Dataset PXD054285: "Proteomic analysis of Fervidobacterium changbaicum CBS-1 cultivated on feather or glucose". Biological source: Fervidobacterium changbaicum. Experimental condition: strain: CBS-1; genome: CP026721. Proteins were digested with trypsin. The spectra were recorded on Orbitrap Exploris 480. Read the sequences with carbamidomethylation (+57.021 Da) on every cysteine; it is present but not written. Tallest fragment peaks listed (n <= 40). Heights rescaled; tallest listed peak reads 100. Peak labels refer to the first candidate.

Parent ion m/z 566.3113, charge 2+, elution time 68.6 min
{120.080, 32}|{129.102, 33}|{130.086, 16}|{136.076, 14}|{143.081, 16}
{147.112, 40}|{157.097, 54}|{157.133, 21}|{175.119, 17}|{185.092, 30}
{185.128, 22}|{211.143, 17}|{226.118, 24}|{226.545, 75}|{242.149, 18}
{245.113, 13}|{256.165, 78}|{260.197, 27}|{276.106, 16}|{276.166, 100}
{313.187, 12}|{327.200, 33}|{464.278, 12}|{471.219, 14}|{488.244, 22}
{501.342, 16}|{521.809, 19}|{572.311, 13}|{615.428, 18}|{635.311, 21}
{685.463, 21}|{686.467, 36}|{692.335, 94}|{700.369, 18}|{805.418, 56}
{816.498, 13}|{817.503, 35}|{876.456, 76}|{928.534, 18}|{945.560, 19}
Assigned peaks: 276.166 = y2 | 692.335 = y6 | 256.165 = b3 | 876.456 = y8 | 805.418 = y7 | 327.200 = b4 | 120.080 = F immonium | 488.244 = y4 | 185.128 = internal AI | 635.311 = y5 | 157.133 = internal AI-28 | 242.149 = internal ALG | 175.119 = y1 | 143.081 = b2 | 471.219 = y4-17
Proposed peptide: AAIALGFPDTR
Certainty: 99%
Modifications: none
Elemental formula: C51H82N14O15
Calculated monoisotopic mass: 1130.6084 Da
Precursor mass error: -0.3 ppm
Share of listed intensity explained: 51%
Bond coverage: 8 of 10
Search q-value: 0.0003
Termini: one end was not made by the enzyme
Order not fixed by the main ion series: P8-D9